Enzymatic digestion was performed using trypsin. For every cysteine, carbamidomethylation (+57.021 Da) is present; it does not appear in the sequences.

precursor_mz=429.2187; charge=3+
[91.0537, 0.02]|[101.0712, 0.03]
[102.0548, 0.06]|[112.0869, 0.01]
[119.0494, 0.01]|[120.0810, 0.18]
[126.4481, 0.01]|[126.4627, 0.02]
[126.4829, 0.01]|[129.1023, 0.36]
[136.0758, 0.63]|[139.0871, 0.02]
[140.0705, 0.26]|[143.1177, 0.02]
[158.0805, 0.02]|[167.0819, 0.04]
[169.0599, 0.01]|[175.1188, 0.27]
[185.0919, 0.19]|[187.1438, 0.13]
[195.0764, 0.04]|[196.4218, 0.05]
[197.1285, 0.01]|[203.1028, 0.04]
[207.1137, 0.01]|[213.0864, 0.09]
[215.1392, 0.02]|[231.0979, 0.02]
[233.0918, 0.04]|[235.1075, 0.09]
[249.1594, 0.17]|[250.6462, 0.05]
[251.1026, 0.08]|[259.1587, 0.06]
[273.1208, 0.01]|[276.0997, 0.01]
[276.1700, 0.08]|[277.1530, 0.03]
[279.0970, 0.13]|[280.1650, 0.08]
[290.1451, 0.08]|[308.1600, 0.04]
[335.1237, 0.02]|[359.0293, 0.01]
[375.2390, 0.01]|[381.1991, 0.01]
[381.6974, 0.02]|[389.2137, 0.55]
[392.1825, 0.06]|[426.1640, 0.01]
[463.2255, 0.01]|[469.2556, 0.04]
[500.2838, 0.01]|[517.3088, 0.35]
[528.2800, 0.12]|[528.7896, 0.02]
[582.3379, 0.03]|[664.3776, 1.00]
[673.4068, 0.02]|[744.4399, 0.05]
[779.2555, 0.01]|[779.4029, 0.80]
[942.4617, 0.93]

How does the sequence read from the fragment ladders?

Neutral precursor mass: 1284.634 Da, from m/z 429.2187 at charge 3+.

y ladder as read from the C-terminus, with water plus a proton (19.018) as the base:
y1 175.1188: +156.1010 = R
y2 290.1451: +115.0263 = D
y3 389.2137: +99.0686 = V
y4 517.3088: +128.0951 = K
y5 664.3776: +147.0688 = F
y6 779.4029: +115.0253 = D
y7 942.4617: +163.0588 = Y
Between the last y ion and the whole peptide (MH+): 343.18 = a stretch of undetermined residues

That gives <gap 343.18>YDFKVDR; these steps do not settle the rest.

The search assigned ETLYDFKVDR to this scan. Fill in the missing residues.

343.18: ETL, 343.174 by calculation
The peptide's calculated mass is 1284.635 Da.

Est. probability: 99%
Identified fragments: {"y5": 664.3776, "y7": 942.4617, "y6": 779.4029, "imm(Y)": 136.0758, "y3": 389.2137, "y4": 517.3088, "y1": 175.1188, "imm(F)": 120.0810, "internal-LY-CO": 249.1594, "internal-YD": 279.0970, "internal-TL-CO": 187.1438, "y8 2+": 528.2800, "b2-H2O": 213.0864, "internal-YD-CO": 251.1026, "internal-FK": 276.1700, "y2": 290.1451, "internal-LYD": 392.1825, "y4 2+": 259.1587, "a1": 102.0548, "y4-NH3 2+": 250.6462, "a2": 203.1028, "internal-LY": 277.1530, "internal-TL": 215.1392, "b2": 231.0979, "y2-NH3": 273.1208, "imm(R-NH3)": 112.0869, "y4-NH3": 500.2838, "y7-NH3 2+": 463.2255, "internal-TL-H2O": 197.1285, "y6-H2O 2+": 381.1991, "internal-YDF": 426.1640, "internal-FKV": 375.2390}